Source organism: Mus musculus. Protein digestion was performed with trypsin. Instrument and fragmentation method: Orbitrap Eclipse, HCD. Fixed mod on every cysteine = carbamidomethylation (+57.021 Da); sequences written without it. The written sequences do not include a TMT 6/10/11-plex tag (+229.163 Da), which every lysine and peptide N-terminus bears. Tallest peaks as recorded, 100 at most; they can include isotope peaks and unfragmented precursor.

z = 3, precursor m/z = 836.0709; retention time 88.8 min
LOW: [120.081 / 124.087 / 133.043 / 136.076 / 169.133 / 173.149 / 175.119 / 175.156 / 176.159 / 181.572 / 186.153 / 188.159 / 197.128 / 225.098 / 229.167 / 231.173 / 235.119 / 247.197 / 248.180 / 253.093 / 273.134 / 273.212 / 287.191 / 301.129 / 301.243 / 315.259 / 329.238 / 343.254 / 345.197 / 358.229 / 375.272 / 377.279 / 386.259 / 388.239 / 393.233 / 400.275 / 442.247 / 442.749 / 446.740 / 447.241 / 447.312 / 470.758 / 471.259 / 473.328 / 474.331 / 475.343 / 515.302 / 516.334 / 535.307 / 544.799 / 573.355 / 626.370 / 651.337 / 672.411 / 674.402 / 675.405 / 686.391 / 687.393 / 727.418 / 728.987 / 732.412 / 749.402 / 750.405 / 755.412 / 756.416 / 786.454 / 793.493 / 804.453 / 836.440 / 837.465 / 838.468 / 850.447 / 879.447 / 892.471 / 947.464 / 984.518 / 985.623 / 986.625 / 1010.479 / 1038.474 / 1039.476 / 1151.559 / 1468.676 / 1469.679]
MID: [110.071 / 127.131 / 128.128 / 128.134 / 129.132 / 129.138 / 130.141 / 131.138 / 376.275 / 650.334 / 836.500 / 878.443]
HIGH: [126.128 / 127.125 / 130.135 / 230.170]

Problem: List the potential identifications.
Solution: GTFDVECLTTDHYTGGM[Oxidation]K
Assignment confidence: 99%
Not ruled out: nothing close

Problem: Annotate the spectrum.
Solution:
y1	376.275
b1	287.191
b2	388.239
b3	535.307
b4	650.334
b5	749.402
b6	878.443
b7	1038.474
b8	1151.559
b11	1468.676
y3-CH4SO	516.334
y4-CH4SO	573.355
y5-CH4SO	674.402
y6-CH4SO	837.465
a6	850.447
a7	1010.479
immonium H	110.071
immonium F	120.081
immonium C(cam)	133.043
immonium Y	136.076
whole tag	230.170
reporter ion	126.128
reporter ion	127.125
reporter ion	127.131
reporter ion	128.128
reporter ion	128.134
reporter ion	129.132
reporter ion	129.138
reporter ion	130.135
reporter ion	130.141
reporter ion	131.138
whole tag iso1	231.173
y1 iso1	377.279
b4 iso1	651.337
y5-CH4SO iso1	675.405
b5 iso1	750.405
y6-CH4SO iso1	838.468
b6 iso1	879.447
b7 iso1	1039.476
b11 iso1	1469.679

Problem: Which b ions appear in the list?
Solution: b1, b2, b3, b4, b5, b6, b7, b8 and b11.

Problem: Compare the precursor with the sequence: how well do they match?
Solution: Taking 836.0713 as the calculated m/z, the error equals -0.5 ppm.

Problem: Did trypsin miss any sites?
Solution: Missed sites: 0.